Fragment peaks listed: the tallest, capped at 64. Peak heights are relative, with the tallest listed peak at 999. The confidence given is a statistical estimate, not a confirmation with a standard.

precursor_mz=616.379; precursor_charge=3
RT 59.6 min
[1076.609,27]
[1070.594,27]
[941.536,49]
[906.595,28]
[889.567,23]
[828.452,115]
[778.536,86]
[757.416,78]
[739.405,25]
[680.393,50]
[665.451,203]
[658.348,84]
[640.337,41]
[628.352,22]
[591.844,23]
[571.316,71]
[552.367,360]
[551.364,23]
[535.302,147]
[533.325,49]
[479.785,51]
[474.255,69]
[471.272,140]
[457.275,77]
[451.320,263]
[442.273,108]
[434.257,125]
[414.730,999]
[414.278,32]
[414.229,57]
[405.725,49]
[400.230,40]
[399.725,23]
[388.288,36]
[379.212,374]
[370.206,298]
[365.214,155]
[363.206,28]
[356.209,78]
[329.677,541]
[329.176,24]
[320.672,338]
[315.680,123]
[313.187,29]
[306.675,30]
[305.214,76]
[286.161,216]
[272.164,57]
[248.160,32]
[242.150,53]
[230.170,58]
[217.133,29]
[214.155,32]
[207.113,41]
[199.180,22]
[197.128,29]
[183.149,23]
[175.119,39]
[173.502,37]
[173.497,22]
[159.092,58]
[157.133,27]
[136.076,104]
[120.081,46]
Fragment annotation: 451.320 y1, 552.367 y2, 665.451 y3, 778.536 y4, 906.595 y5, 434.257 b1, 571.316 b2, 286.161 b2(2+), 658.348 b3, 329.677 b3(2+), 757.416 b4, 379.212 b4(2+), 828.452 b5, 414.730 b5(2+), 941.536 b6, 471.272 b6(2+), 535.302 b7(2+), 591.844 b8(2+), 889.567 y5-17, 640.337 b3-18, 320.672 b3-18(2+), 739.405 b4-18, 370.206 b4-18(2+), 405.725 b5-18(2+), 214.155 int IQ-28, 242.150 int IQ, 313.187 int AIQ, 305.214 cleaved tag
Sequence: [TMTpro]-EHSVAIQLLTK[TMTpro]
Confidence in the match: high
Chemical formula: C71[13C]14H145N17[15N]4O23
Backbone bonds with an ion: 10 of 10

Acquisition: Species: Rattus norvegicus. Recorded for this sample: material: whole brain. Protein digestion was performed with trypsin. Instrument used: Orbitrap Fusion. Fragmentation used: HCD.